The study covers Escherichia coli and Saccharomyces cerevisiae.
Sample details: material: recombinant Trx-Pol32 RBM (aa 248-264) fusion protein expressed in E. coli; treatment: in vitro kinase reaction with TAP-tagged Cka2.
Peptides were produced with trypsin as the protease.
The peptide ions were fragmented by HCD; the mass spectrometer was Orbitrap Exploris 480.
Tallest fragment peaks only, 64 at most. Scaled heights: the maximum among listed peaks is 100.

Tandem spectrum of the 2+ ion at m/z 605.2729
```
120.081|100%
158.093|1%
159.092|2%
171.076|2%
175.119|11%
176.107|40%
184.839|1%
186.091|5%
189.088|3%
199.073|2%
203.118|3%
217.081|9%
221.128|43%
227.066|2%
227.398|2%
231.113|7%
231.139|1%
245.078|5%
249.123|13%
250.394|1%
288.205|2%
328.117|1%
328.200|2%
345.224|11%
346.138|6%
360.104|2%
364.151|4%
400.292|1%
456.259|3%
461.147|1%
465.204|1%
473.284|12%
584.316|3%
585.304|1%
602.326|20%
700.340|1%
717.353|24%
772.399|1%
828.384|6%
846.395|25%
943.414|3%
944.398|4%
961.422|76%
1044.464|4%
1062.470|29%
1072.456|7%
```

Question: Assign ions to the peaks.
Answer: y1 at 175.119 | y2 at 288.205 | y3 at 345.224 | y4 at 473.284 | y5 at 602.326 | y6 at 717.353 | y7 at 846.395 | y8 at 961.422 | y9 at 1062.470 | b2 at 249.123 | b3 at 364.151 | y1-NH3 at 158.093 | y3-NH3 at 328.200 | y4-NH3 at 456.259 | y5-H2O at 584.316 | y5-NH3 at 585.304 | y7-H2O at 828.384 | y8-H2O at 943.414 | y8-NH3 at 944.398 | y9-H2O at 1044.464 | b2-H2O at 231.113 | b3-H2O at 346.138 | a2 at 221.128 | int TD-CO at 189.088 | int TD-H2O at 199.073 | int TD at 217.081 | int DE-H2O at 227.066 | int DE at 245.078 | int DED at 360.104 | imm(F) at 120.081

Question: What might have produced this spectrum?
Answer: FTDEDEQGLR
How sure: 0.99

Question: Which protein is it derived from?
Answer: Free methionine-R-sulfoxide reductase (msrC, P76270, Escherichia coli), residues 132 to 141.

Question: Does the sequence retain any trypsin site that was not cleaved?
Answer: The peptide contains none.